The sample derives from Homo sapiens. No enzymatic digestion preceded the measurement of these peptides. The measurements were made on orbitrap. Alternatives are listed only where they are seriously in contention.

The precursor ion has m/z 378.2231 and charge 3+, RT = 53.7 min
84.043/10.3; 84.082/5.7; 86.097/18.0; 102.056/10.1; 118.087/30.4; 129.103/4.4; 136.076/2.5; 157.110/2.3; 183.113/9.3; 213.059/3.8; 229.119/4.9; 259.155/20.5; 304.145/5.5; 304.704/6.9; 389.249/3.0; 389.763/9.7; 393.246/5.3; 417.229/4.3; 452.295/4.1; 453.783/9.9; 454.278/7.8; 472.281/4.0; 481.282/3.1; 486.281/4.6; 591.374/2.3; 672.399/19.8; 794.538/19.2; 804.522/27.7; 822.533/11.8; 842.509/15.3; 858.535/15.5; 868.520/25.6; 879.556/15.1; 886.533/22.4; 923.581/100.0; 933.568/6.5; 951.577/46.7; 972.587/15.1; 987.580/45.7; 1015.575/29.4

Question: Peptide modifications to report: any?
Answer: Yes, the peptide has oxidation on M2.

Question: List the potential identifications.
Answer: RM(ox)LVRLTEV - near certain

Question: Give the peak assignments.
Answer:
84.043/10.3 imm E-H2O; 84.082/5.7 n/a; 86.097/18.0 imm L/I; 102.056/10.1 imm E; 118.087/30.4 y1; 129.103/4.4 n/a; 136.076/2.5 n/a; 157.110/2.3 n/a; 183.113/9.3 n/a; 213.059/3.8 n/a; 229.119/4.9 y2-H2O; 259.155/20.5 n/a; 304.145/5.5 b2; 304.704/6.9 n/a; 389.249/3.0 n/a; 389.763/9.7 n/a; 393.246/5.3 b6(2+); 417.229/4.3 b3; 452.295/4.1 n/a; 453.783/9.9 n/a; 454.278/7.8 n/a; 472.281/4.0 n/a; 481.282/3.1 n/a; 486.281/4.6 n/a; 591.374/2.3 n/a; 672.399/19.8 b5; 794.538/19.2 n/a; 804.522/27.7 n/a; 822.533/11.8 b7-CH4SO; 842.509/15.3 n/a; 858.535/15.5 a7; 868.520/25.6 b7-H2O; 879.556/15.1 n/a; 886.533/22.4 b7; 923.581/100.0 n/a; 933.568/6.5 n/a; 951.577/46.7 b8-CH4SO; 972.587/15.1 n/a; 987.580/45.7 a8; 1015.575/29.4 b8

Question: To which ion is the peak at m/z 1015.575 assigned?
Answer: The signal at m/z 1015.575 is annotated b8: the first 8 residues (RMLVRLTE), charge 1+.